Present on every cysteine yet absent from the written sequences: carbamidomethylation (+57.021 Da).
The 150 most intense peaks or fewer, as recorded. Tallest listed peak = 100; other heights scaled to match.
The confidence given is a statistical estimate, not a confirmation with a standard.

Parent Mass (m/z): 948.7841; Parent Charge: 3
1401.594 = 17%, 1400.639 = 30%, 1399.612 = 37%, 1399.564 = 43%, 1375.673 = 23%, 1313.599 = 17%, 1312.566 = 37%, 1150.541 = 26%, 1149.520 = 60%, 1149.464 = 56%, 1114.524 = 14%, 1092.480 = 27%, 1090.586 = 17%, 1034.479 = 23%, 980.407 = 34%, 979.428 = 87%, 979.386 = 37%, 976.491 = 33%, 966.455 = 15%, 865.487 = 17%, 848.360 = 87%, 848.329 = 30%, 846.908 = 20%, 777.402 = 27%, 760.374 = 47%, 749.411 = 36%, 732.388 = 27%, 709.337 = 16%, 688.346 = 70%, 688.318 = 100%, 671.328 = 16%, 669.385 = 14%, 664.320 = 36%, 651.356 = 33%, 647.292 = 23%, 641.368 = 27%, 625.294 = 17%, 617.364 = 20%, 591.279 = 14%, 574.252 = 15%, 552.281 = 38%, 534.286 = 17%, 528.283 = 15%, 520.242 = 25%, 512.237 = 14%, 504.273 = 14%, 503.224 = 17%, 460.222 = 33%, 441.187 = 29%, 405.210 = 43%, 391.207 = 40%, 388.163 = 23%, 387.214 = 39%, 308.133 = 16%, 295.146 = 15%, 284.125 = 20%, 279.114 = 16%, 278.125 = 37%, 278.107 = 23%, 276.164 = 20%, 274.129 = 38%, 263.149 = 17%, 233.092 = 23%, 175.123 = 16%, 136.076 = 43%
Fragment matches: 276.164 = y2; 405.210 = y3; 520.242 = y4; 591.279 = y5; 688.318 = y6; 848.360 = y7; 979.386 = y8; 1092.480 = y9; 1149.520 = y10; 1312.566 = y11; 1399.612 = y12; 1034.479 = y20++; 664.320 = b5; 777.402 = b6; 574.252 = y5-NH3; 647.292 = b5-NH3; 760.374 = b6-NH3; 284.125 = internal PAD; 388.163 = internal NLC; 136.076 = Imm-Y
Best candidate: YNLCIIPIGGGTSVSYGLMCPADETR
Confidence: 99%
Other candidates: none
Molecular formula: C122H194N32O40S3; Error: +0.4 ppm; Bonds covered: 13 of 25; Protein match: Alkyldihydroxyacetonephosphate synthase, peroxisomal (AGPS, O00116); Position in protein: 228-253; Organism: Homo sapiens; Residues whose order the peaks leave open: Y1-I5, P7-V14, T25-R26

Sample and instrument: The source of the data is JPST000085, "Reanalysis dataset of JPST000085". The sample was taken from Homo sapiens. iPSC (585A1) protein digest analysed without prefractionation on a 2-m monolithic silica C18 capillary column, TripleTOF 5600; searched with ProteinPilot, X!Tandem and Comet against UniProt/Swiss-Prot human, 1% FDR. Experimental condition: strain: 585A1 induced pluripotent stem cell line; material: cells. The digestion used trypsin. Which instrument? TripleTOF 5600.